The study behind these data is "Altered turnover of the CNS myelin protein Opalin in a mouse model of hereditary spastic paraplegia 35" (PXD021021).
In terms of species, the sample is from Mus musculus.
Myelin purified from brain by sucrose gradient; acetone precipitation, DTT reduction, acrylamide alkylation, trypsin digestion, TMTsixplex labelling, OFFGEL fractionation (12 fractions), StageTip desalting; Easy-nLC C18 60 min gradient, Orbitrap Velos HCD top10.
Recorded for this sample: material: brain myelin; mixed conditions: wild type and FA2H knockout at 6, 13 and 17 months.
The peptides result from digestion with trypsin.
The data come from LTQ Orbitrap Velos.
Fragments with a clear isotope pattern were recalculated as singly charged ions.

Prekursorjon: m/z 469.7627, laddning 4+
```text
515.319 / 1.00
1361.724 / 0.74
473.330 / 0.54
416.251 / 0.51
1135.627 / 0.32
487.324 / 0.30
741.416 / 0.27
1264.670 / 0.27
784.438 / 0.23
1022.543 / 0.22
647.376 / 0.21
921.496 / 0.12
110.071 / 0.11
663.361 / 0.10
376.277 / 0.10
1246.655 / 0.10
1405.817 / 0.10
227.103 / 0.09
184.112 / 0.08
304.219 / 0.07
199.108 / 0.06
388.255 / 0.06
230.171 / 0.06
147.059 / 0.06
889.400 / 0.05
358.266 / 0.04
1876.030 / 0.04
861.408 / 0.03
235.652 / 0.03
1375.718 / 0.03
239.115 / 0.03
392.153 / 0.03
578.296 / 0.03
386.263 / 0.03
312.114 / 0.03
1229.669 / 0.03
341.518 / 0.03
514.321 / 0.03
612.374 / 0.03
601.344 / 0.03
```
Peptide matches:
1) (+229.16)-WVPEITHHC(+71.04)PK(+229.16) - 99%
Modified residues: a TMT 6/10/11-plex tag on the N-terminus, propionamide on C9 and a TMT 6/10/11-plex tag on K11
Error: -0.8 ppm
Intensity explained: 89%
Bond coverage: 10 of 10
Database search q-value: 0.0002
Protein: Cell division control protein 42 homolog (Cdc42, P60766)
Protein's organism: Mus musculus
Observed mass: 1875.022 Da
Peak annotations: 376.277 y1 | 473.330 y2 | 647.376 y3 | 784.438 y4 | 921.496 y5 | 1022.543 y6 | 341.518 y6³⁺ | 1135.627 y7 | 1264.670 y8 | 1361.724 y9 | 416.251 b1 | 515.319 b2 | 612.374 b3 | 741.416 b4 | 1229.669 b8 | 358.266 y1-H2O | 1246.655 y8-H2O | 388.255 a1 | 487.324 a2 | 1876.030 prec | 199.108 int(PE-CO) | 227.103 int(PE) | 239.115 int(TH) | 312.114 int(HC(+71.04)) | 578.296 int(PEITH) | 110.071 imm. H | 230.171 cleaved tag